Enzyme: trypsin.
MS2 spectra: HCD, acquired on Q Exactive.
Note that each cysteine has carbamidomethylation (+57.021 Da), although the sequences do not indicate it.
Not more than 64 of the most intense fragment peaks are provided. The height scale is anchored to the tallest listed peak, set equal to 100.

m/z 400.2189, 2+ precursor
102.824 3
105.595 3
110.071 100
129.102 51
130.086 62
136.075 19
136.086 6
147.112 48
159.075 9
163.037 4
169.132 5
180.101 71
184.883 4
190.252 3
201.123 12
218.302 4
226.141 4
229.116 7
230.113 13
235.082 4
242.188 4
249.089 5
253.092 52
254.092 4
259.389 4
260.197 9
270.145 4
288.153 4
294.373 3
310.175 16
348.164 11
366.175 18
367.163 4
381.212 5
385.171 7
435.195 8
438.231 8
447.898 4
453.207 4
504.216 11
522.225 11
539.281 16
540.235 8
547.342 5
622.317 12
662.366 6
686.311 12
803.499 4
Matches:
1. HDISSLK [near certain]
Molecular formula: C34H58N10O12; Monoisotopic mass: 798.4236 Da; Matched intensity: 61%; Bond coverage: 6 of 6; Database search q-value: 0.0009; Observed mass: 798.423 Da
Peak labels:
ion	m/z
H immonium	110.071
y1-NH3	130.086
b2	253.092
y1-H2O	129.102
y1	147.112
b3	366.175
int(IS)	201.123
b5-H2O	522.225
b3-H2O	348.164
y2	260.197
b4-H2O	435.195
b5	540.235
int(DI)	229.116
y6	662.366
y5	547.342
int(ISS-H2O)	270.145
b4	453.207
b2-H2O	235.082
int(ISS)	288.153